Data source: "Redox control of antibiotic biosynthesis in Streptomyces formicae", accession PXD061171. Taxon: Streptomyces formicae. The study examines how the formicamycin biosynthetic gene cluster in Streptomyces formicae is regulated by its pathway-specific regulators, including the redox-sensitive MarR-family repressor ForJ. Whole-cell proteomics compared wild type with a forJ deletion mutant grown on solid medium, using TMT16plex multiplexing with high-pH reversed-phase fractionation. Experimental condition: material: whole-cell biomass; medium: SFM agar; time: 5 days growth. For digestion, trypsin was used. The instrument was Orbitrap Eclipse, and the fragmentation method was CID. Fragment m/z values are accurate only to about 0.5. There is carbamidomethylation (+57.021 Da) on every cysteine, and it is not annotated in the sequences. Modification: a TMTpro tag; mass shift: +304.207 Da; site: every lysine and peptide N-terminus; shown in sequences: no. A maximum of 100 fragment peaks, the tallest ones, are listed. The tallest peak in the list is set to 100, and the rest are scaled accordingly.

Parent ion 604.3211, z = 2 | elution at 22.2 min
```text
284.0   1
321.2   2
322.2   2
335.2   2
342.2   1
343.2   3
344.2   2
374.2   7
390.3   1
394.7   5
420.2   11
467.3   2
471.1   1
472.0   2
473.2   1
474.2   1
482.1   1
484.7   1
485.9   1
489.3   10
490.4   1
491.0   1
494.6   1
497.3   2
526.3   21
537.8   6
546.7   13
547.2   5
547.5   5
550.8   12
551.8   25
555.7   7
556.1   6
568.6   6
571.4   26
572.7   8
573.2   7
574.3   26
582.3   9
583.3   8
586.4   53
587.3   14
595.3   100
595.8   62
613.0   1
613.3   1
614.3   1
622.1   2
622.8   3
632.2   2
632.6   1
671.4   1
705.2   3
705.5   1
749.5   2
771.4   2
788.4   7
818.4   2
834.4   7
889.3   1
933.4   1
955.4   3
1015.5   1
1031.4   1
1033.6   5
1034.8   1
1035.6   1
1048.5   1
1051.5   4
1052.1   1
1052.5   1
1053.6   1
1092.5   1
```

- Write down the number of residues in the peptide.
  8 residues.

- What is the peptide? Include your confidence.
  {"DREEAAGR": "confident"}

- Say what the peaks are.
  y4 374.2
y7 788.4
y7++ 394.7
b1 420.2
b3 705.2
b4 834.4
b7 1033.6
parent-H2O++ 595.3

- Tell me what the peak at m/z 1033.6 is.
  m/z 1033.6 is labelled b7, which refers to the first 7 residues (DREEAAG), charge 1+.